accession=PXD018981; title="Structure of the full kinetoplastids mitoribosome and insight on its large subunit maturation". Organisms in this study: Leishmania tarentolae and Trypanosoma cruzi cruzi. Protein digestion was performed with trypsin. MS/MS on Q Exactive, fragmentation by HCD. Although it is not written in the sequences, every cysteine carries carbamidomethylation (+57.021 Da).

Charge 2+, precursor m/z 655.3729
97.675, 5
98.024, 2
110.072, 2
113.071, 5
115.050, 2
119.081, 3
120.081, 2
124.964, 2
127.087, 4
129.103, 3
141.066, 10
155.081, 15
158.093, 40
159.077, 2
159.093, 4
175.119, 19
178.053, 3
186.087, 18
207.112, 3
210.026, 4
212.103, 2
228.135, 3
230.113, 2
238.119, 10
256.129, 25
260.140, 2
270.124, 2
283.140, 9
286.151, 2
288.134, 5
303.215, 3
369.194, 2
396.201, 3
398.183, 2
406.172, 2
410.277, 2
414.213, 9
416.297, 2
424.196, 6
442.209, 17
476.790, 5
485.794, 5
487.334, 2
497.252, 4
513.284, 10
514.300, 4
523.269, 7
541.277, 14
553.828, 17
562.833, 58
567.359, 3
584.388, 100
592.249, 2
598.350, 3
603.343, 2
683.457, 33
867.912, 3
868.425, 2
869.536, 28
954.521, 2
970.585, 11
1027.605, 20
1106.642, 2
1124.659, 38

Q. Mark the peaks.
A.
175.119,y1 +R
303.215,y2 +K
416.297,y3 +L
487.334,y4 +A
584.388,y5 +P
683.457,y6 +V
869.536,y7 +W
970.585,y8 +T
485.794,y8++
1027.605,y9 +G
1124.659,y10 +P
562.833,y10++
598.350,y11++ +A
186.087,b2 +NA
283.140,b3 +P
567.359,y5-NH3
476.790,y8-H2O++
1106.642,y10-H2O
553.828,y10-H2O++
158.093,a2
127.087,internal PG-CO
141.066,internal GT-H2O
155.081,internal PG
159.077,internal GT
238.119,internal PGT-H2O
256.129,internal PGT
260.140,internal TW-CO
270.124,internal TW-H2O
288.134,internal TW
410.277,internal PALK
442.209,internal PGTW
541.277,internal PGTWV
159.093,W immonium

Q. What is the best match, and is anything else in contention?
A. NAPGTWVPALKR (0.99)

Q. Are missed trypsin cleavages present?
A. 1 (after K11).

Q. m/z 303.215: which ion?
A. mz=303.215; ion=y2; description=the last 2 residues (KR), charge 1+

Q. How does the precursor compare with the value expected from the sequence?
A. The expected m/z is 655.3724, making the error +0.8 ppm.